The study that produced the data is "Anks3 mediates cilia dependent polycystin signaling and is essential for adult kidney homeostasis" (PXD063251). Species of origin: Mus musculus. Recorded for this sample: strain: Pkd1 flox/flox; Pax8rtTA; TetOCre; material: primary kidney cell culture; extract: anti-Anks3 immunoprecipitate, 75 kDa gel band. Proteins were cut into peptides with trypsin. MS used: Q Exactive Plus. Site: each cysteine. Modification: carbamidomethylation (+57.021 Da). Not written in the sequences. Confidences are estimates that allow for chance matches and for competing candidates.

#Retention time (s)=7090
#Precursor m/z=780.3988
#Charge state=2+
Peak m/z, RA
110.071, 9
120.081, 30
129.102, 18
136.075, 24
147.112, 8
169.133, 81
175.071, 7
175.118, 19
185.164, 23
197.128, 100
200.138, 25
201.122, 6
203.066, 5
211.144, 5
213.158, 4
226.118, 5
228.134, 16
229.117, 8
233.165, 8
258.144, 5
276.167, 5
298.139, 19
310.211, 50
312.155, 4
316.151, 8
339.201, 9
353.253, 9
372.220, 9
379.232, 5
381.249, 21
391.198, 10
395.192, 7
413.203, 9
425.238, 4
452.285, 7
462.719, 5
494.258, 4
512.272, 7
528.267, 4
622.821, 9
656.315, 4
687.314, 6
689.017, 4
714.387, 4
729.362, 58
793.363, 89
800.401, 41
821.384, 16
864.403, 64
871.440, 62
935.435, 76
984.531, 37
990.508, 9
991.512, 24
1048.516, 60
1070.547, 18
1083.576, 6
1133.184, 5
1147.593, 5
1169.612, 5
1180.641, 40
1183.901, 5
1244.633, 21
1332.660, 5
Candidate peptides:
* DSLPVIAAPSM[Oxidation]WTR: 0.65
* DSLPVIAAPSMW[Oxidation]TR: 0.30
The doubt is over which residue is modified.
Protein match: Golgi resident protein GCP60 (Acbd3, Q8BMP6)
Residues: 361-374
What each peak is for the leading candidate:
- 175.07: a2
- 175.12: y1
- 203.07: b2
- 276.17: y2
- 298.14: b3-H2O
- 310.21: internal-LPV
- 316.15: b3
- 381.25: internal-PVIA
- 395.19: b4-H2O
- 413.20: b4
- 452.29: internal-PVIAA
- 494.26: b5-H2O
- 512.27: b5
- 622.82: y11 2+
- 793.36: y6
- 800.40: y7-CH4SO
- 864.40: y7
- 871.44: y8-CH4SO
- 935.44: y8
- 984.53: y9-CH4SO
- 1048.52: y9
- 1147.59: y10
- 1180.64: y11-CH4SO
- 1244.63: y11